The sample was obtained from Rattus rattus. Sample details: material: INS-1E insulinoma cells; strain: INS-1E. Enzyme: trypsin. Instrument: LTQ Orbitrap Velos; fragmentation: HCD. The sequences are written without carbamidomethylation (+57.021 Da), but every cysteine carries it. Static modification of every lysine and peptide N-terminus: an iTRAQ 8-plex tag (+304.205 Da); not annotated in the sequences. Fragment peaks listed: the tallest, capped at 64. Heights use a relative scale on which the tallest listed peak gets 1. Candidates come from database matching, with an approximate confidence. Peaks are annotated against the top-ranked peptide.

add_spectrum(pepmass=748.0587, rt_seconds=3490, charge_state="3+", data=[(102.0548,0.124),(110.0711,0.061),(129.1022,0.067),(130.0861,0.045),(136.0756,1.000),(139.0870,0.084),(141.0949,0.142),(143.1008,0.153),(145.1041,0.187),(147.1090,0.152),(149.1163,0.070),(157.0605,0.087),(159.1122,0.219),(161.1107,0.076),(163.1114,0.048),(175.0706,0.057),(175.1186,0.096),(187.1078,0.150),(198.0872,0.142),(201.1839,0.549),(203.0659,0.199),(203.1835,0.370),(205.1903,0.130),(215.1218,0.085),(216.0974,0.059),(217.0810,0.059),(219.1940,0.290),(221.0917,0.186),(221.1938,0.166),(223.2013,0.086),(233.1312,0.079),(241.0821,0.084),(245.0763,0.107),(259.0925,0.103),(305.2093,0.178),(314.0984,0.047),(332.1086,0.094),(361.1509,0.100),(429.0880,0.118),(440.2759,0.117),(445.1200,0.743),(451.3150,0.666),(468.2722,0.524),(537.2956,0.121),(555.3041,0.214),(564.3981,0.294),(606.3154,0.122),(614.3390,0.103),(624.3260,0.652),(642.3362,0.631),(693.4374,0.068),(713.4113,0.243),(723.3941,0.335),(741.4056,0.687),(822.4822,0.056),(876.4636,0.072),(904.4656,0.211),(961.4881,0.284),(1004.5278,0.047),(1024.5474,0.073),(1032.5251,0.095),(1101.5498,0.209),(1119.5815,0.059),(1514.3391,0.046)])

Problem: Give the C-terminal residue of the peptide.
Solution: Lysine, K.

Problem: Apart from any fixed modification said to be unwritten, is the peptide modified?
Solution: No, nothing to report.

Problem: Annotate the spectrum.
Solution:
451.3150  y1
564.3981  y2
693.4374  y3
822.4822  y4
1024.5474  y6
468.2722  b1
555.3041  b2
642.3362  b3
741.4056  b4
904.4656  b5
961.4881  b6
1032.5251  b7
537.2956  b2-H2O
624.3260  b3-H2O
723.3941  b4-H2O
1101.5498  b8-H2O
440.2759  a1
614.3390  a3
713.4113  a4
876.4636  a5
1004.5278  a7
157.0605  internal SS-H2O
159.1122  internal SV-CO
175.0706  internal SS
187.1078  internal SV
198.0872  internal GAS-H2O
203.0659  internal SD
216.0974  internal GAS
217.0810  internal DE-CO
221.0917  internal YG
241.0821  internal EE-H2O
245.0763  internal DE
259.0925  internal EE
314.0984  internal SDE-H2O
332.1086  internal SDE
102.0548  E immonium
136.0756  Y immonium
305.2093  cleaved tag

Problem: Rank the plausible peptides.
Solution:
* YSSVYGASVSDEELK, probability 0.99

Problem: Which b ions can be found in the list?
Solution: b1, b2, b3, b4, b5, b6 and b7.

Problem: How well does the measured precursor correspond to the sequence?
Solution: The expected m/z is 748.0615, making the error -3.7 ppm.

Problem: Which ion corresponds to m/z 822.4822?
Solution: The ion y4 accounts for m/z 822.4822: the last 4 residues (EELK), charge 1+.

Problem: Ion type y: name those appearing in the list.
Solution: y1, y2, y3, y4 and y6.